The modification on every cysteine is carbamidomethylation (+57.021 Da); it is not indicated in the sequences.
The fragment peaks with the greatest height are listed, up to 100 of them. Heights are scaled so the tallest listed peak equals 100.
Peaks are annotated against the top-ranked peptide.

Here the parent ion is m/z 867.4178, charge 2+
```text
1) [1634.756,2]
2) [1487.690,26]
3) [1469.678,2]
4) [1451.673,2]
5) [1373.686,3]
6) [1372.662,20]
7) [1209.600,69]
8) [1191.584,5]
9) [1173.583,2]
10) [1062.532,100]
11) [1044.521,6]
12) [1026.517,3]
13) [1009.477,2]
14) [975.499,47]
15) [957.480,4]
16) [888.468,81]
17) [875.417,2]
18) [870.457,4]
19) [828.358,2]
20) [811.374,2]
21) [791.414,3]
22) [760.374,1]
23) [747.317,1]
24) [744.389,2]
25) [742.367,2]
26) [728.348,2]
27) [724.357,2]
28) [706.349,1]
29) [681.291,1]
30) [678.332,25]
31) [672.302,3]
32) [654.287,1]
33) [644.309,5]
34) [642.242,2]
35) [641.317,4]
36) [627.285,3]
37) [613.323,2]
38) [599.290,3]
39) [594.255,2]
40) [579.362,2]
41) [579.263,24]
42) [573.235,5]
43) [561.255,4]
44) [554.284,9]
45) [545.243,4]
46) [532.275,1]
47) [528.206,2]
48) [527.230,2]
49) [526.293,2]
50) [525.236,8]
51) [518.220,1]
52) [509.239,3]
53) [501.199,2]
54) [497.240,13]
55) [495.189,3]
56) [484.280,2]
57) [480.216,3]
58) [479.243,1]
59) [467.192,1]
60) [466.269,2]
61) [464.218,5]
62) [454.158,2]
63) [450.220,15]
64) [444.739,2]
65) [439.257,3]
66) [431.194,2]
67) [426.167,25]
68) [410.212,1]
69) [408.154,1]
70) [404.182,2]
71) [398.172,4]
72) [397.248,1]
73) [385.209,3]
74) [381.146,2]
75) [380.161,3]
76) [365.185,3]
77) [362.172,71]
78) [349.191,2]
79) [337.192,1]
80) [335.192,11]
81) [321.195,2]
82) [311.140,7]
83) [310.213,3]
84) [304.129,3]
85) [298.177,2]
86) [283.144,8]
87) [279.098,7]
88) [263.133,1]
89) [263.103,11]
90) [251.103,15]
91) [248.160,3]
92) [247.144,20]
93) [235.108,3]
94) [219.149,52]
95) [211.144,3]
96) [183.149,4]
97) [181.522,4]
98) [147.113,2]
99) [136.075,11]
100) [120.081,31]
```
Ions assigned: [(147.113, "y(1)"), (248.160, "y(2)"), (335.192, "y(3)"), (450.220, "y(4)"), (579.263, "y(5)"), (678.332, "y(6)"), (791.414, "y(7)"), (888.468, "y(8)"), (444.739, "y(8)^2+"), (975.499, "y(9)"), (1062.532, "y(10)"), (1209.600, "y(11)"), (1372.662, "y(12)"), (1487.690, "y(13)"), (1634.756, "y(14)"), (247.144, "b(2)"), (362.172, "b(3)"), (525.236, "b(4)"), (672.302, "b(5)"), (561.255, "y(5)-H2O"), (870.457, "y(8)-H2O"), (957.480, "y(9)-H2O"), (1044.521, "y(10)-H2O"), (1191.584, "y(11)-H2O"), (1469.678, "y(13)-H2O"), (654.287, "b(5)-H2O"), (828.358, "b(7)-H2O"), (219.149, "a(2)"), (497.240, "a(4)"), (644.309, "a(5)"), (183.149, "internal-PI-CO"), (211.144, "internal-PI"), (235.108, "internal-FS"), (251.103, "internal-DY-CO"), (263.103, "internal-FD"), (279.098, "internal-DY"), (283.144, "internal-YF-CO"), (298.177, "internal-SPI"), (310.213, "internal-PIV"), (311.140, "internal-YF"), (380.161, "internal-YFS-H2O"), (385.209, "internal-SSPI"), (398.172, "internal-YFS"), (426.167, "internal-FDY"), (439.257, "internal-PIVE"), (554.284, "internal-PIVED"), (573.235, "internal-FDYF"), (641.317, "internal-PIVEDS"), (120.081, "immonium F"), (136.075, "immonium Y")]
Call: VFDYFSSPIVEDSTK, confident, 99%
Mods: none; Elemental formula: C80H116N16O27; Monoisotopic mass: 1732.8196 Da; Bonds covered: 14 of 14; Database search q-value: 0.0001; Measured neutral mass: 1732.821 Da; Residues whose order the peaks leave open: none

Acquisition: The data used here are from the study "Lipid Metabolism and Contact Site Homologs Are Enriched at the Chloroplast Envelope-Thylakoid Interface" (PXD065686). The analysed material came from Lathyrus oleraceus. The peptides result from digestion with trypsin. Instrument: Orbitrap Eclipse.